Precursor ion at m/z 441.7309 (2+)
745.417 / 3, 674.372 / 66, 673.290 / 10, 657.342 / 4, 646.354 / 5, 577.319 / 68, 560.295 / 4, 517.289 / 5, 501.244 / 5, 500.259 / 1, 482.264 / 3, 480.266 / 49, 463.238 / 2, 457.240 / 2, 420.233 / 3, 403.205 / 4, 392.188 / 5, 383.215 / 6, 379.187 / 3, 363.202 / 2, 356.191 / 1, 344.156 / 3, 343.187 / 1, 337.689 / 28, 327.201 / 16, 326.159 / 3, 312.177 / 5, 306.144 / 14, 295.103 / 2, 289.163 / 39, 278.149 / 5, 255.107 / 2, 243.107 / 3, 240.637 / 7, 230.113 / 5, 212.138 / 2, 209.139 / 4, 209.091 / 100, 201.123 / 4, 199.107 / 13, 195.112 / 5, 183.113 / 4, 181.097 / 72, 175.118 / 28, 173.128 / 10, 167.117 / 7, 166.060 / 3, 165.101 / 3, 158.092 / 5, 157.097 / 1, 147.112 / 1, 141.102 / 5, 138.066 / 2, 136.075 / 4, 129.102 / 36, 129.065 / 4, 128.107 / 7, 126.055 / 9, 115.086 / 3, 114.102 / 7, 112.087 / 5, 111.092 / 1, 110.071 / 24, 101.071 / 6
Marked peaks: {"175.118": "y1", "312.177": "y2", "383.215": "y3", "480.266": "y4", "240.637": "y4++", "577.319": "y5", "289.163": "y5++", "674.372": "y6", "337.689": "y6++", "209.091": "b2", "306.144": "b3", "158.092": "y1-NH3", "463.238": "y4-NH3", "560.295": "y5-NH3", "657.342": "y6-NH3", "181.097": "a2", "278.149": "a3", "167.117": "int. PP-CO", "195.112": "int. PP", "363.202": "int. PPPA", "403.205": "int. PPAH", "500.259": "int. PPPAH", "101.071": "imm(Q)", "110.071": "imm(H)", "112.087": "imm(R-NH3)"}
Call: [Gln->pyro-Glu]-QPPPPAHR [99%]
Modifications: cyclisation to pyroglutamate on the N-terminus | Calculated monoisotopic mass: 881.4508 Da | Precursor mass error: -4.0 ppm | Intensity explained: 73% | Protein match: Interferon regulatory factor 2-binding protein 2 (IRF2BP2, Q7Z5L9) | Location: 260-267 | Species: Homo sapiens | Neutral mass: 881.447 Da

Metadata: The biological source of the sample is Homo sapiens. Conditions of this sample: run type: fraction series; strain: MHCC97H; material: cells; health: hepatocellular carcinoma; method: Q Exactive, data-dependent LC-MS/MS. Fragmentation used: HCD.